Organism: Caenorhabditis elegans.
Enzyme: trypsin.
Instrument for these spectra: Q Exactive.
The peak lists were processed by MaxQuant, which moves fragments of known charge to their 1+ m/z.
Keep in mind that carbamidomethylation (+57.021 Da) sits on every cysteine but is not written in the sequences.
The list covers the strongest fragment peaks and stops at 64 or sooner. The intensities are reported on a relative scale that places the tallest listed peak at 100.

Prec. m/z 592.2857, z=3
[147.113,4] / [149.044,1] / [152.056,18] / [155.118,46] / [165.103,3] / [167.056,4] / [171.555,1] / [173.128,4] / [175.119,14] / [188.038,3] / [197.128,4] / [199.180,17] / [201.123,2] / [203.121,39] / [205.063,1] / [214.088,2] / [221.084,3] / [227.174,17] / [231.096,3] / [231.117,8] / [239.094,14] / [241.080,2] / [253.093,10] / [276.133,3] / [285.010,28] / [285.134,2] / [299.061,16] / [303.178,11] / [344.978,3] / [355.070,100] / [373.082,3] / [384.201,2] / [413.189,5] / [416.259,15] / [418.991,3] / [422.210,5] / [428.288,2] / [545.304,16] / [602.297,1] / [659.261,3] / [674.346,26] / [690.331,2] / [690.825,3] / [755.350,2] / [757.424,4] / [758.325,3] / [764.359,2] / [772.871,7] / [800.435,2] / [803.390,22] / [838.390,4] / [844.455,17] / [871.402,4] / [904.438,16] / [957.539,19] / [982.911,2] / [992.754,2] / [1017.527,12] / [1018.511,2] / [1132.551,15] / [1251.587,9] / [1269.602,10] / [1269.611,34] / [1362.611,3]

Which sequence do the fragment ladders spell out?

Neutral precursor mass: 1773.835 Da, from m/z 592.2857 at charge 3+.

y ladder from the C-terminus, baseline water + proton = 19.018:
y1 175.119: +156.101 = R
y2 303.178: +128.059 = Q
y3 416.259: +113.081 = L/I
y4 545.304: +129.045 = E
y5 674.346: +129.042 = E
y6 803.390: +129.044 = E
y7 904.438: +101.048 = T
y8 1017.527: +113.089 = L/I
y9 1132.551: +115.024 = D
y10 1269.611: +137.060 = H
Whole peptide (MH+) minus the last y ion: 505.23 = a gap, left open

We read the b series from the N-terminus, starting from a proton (1.007):
b2 231.117: +230.110 = a gap consistent with E + T, or M + V
b(n) 758.325: +527.208 = a gap, left open

Across the two ladders, b 231.117 to the complement of y 1269.611: 275.12 = a gap consistent with F + Q, or K + M(+15.99)

These singly charged ions give only part of the sequence: <gap 230.110><gap 275.12>HDLTEEELQR. L is written for L/I.

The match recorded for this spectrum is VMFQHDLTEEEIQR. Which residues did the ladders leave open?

VM accounts for the 230.110 gap (calc. 230.109).
FQ accounts for the 275.12 gap (calc. 275.127).
Peptide mass: 1773.836 Da (calculated).

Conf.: confident
Fragment ions:
175.119 y1
203.121 a2
231.117 b2
303.178 y2
416.259 y3
545.304 y4
674.346 y5
690.331 y11-H2O++
690.825 y11-NH3++
758.325 b6
764.359 y12-NH3++
772.871 y12++
803.390 y6
838.390 y13++
904.438 y7
1017.527 y8
1132.551 y9
1251.587 y10-H2O
1269.611 y10